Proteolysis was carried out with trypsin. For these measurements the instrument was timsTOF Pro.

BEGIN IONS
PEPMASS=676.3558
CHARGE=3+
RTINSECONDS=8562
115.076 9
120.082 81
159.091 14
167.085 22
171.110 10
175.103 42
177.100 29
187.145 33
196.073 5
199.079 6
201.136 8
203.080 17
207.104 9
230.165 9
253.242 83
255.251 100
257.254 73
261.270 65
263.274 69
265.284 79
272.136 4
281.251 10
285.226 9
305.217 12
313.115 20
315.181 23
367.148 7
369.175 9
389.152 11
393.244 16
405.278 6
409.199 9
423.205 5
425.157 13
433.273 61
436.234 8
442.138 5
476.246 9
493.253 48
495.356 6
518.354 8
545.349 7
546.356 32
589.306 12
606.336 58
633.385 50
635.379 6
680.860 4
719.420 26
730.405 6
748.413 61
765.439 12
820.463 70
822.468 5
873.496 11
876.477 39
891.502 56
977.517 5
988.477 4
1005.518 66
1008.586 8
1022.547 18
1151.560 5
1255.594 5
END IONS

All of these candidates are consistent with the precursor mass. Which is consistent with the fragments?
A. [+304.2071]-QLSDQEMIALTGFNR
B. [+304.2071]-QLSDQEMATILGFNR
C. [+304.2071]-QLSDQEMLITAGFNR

Choose B, [+304.2071]-QLSDQEMATILGFNR. In terms of matched b and y ions, the counts are 10 for A, 13 for B and 10 for C.

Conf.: almost certain, 99%
Marked peaks: {"120.082": "Imm-F", "820.463": "y7", "1005.518": "b6", "433.273": "b1", "748.413": "b4", "606.336": "y5", "891.502": "y8", "633.385": "b3", "493.253": "y4", "876.477": "b5", "546.356": "b2", "719.420": "y6", "1022.547": "y9", "589.306": "y5-17", "305.217": "tag ion", "873.496": "y8-18", "389.152": "QEM internal", "518.354": "a2", "436.234": "y3", "730.405": "b4-18", "405.278": "a1", "977.517": "a6", "988.477": "b6-17", "272.136": "y2-17"}